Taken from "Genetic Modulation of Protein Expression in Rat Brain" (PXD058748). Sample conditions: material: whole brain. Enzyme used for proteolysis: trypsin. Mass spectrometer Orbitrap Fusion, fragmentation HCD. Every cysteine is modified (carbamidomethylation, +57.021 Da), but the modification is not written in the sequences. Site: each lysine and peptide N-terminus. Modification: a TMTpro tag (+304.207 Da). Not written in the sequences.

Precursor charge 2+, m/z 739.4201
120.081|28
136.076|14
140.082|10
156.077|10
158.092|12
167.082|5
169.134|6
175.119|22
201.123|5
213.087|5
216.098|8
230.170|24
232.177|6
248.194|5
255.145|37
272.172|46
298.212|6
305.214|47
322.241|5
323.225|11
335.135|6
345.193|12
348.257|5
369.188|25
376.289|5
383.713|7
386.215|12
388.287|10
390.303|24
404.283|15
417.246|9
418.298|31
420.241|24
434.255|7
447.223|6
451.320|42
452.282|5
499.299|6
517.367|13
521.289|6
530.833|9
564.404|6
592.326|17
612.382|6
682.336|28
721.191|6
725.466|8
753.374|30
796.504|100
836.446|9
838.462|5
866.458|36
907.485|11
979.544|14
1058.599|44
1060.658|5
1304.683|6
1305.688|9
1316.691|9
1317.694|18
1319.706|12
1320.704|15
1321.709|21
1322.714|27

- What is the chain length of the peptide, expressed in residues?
  10 residues in total.

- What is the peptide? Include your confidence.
  #1 DFDALLINPR	0.99

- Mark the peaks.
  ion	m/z
F immonium	120.081
y1-NH3	158.092
y1	175.119
y2-NH3	255.145
y2	272.172
int ALL	298.212
cleaved tag	305.214
y3-NH3	369.188
y3	386.215
b1	420.241
int FDAL	447.223
y4	499.299
y9-NH3^2	521.289
y5	612.382
b3	682.336
y6	725.466
b4	753.374
y7	796.504
a5	838.462
b5	866.458
b6	979.544
y9	1058.599

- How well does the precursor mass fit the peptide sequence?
  Calculated m/z: 739.4203; error: -0.3 ppm.

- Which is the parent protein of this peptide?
  Guanine deaminase (Gda, Q9WTT6), residues 394 to 403.